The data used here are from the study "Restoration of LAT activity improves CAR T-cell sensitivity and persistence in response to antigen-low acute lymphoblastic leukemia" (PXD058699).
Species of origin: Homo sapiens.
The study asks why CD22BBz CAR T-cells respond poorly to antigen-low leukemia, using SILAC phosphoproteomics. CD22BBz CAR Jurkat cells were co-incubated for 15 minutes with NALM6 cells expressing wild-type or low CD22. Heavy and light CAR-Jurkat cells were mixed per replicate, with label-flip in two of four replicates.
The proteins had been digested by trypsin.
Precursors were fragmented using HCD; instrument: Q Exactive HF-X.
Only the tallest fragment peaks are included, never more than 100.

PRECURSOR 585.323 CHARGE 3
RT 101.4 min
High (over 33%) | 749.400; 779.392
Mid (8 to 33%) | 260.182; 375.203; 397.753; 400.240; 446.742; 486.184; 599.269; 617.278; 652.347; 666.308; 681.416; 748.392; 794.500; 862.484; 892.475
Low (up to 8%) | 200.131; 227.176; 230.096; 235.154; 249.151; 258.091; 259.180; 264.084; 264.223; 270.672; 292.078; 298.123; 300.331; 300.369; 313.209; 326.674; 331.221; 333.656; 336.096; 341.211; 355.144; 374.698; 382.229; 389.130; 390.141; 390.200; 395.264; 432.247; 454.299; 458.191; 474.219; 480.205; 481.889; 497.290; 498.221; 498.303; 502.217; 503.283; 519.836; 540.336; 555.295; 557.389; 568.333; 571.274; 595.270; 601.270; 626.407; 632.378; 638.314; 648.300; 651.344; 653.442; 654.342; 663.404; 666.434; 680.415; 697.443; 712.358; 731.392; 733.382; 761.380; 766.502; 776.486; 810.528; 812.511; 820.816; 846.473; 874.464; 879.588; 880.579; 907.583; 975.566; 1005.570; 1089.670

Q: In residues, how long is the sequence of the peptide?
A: Residues: 15.

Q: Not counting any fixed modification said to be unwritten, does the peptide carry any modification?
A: Yes. Present: a heavy SILAC label on R1, phosphorylation on S4, carbamidomethylation on C12 and a SILAC label on K15.

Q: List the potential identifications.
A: {"R[Label:13C(6)]PAS[Phospho]PALLLPPC[Carbamidomethyl]MLK[Label:2H(4)]": "99%"}

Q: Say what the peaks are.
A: [(749.400, "y6"), (779.392, "b7"), (260.182, "b2"), (892.475, "b8"), (652.347, "y5"), (375.203, "y6++"), (794.500, "b8-H3PO4"), (666.308, "b6"), (400.240, "b4-H3PO4"), (681.416, "b7-H3PO4"), (862.484, "y7"), (599.269, "internal PPC[Carbamidomethyl]ML"), (397.753, "b8-H3PO4++"), (446.742, "b8++"), (486.184, "internal PPC[Carbamidomethyl]M"), (355.144, "internal PPC[Carbamidomethyl]"), (568.333, "b6-H3PO4"), (313.209, "b3-H2O"), (907.583, "b9-H3PO4"), (555.295, "y4"), (761.380, "b7-H2O"), (389.130, "internal PC[Carbamidomethyl]M"), (874.464, "b8-H2O"), (502.217, "internal PC[Carbamidomethyl]ML"), (390.200, "b7++"), (258.091, "internal PC[Carbamidomethyl]"), (975.566, "y8"), (648.300, "b6-H2O"), (249.151, "b5-H3PO4++"), (1005.570, "b9"), (638.314, "a6"), (395.264, "y3"), (227.176, "internal LL"), (498.221, "b4"), (497.290, "b5-H3PO4"), (331.221, "b3"), (503.283, "b9++"), (341.211, "b7-H3PO4++"), (336.096, "internal PAS[Phospho]"), (454.299, "b9-H3PO4++"), (264.223, "y2"), (292.078, "internal C[Carbamidomethyl]M"), (326.674, "y5++"), (264.084, "internal C[Carbamidomethyl]M-CO"), (595.270, "b5"), (480.205, "b4-H2O"), (333.656, "b6++"), (230.096, "internal PC[Carbamidomethyl]-CO")]

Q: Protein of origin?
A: Transcription factor IIIB 50 kDa subunit (BRF2, Q9HAW0), residues 350 to 364.

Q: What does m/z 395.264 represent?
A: The ion y3 accounts for m/z 395.264: the last 3 residues (MLK), charge 1+.

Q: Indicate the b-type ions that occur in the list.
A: b2, b3, b4, b5, b6, b7, b8 and b9.